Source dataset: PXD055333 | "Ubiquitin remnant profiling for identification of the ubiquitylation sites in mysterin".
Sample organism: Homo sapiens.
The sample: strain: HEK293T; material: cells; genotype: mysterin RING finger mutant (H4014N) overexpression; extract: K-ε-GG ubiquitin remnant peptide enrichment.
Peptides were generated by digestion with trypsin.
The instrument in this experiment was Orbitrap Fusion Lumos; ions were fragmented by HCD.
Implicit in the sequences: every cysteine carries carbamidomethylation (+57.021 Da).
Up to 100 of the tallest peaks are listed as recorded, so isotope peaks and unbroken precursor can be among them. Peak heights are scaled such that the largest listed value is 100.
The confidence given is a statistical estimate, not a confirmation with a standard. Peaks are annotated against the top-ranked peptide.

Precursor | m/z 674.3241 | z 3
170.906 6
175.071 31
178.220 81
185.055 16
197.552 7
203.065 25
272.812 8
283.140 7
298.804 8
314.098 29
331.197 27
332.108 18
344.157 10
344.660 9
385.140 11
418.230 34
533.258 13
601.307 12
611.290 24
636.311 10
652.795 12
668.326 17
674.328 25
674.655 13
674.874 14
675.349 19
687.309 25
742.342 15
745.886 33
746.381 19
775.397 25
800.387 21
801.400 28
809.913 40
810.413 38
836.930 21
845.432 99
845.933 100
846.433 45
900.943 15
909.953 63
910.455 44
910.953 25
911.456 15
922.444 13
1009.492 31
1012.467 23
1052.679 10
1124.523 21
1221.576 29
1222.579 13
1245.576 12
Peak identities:
331.197 y3
418.230 y4
533.258 y5
775.397 y6
1009.492 y8
1124.523 y9
1221.576 y10
611.290 y10²⁺
745.886 y12²⁺
809.913 y13²⁺
845.432 y14²⁺
909.953 y15²⁺
203.065 b2
332.108 b3
687.309 b6
344.157 b6²⁺
800.387 b7
1012.467 b9
801.400 y13-NH3²⁺
836.930 y14-NH3²⁺
900.943 y15-H2O²⁺
185.055 b2-H2O
314.098 b3-H2O
385.140 b4-H2O
175.071 a2
668.326 precursor-H2O³⁺
674.328 precursor³⁺
746.381 y12²⁺ 13C
810.413 y13²⁺ 13C
845.933 y14²⁺ 13C
846.433 y14²⁺ 13C2
910.455 y15²⁺ 13C
910.953 y15²⁺ 13C2
911.456 y15²⁺ 13C3
1222.579 y10 13C
Assignment: DSEAQRLPDSFK(gg)DSPSK (confident)
Modifications: a diglycine remnant of ubiquitin on K12; Matched intensity: 80%; Bond coverage: 12 of 16; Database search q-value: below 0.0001; From protein: Stomatin (STOM, P27105); Residues: 9-25; Protein's organism: Homo sapiens; Measured neutral mass: 2019.950 Da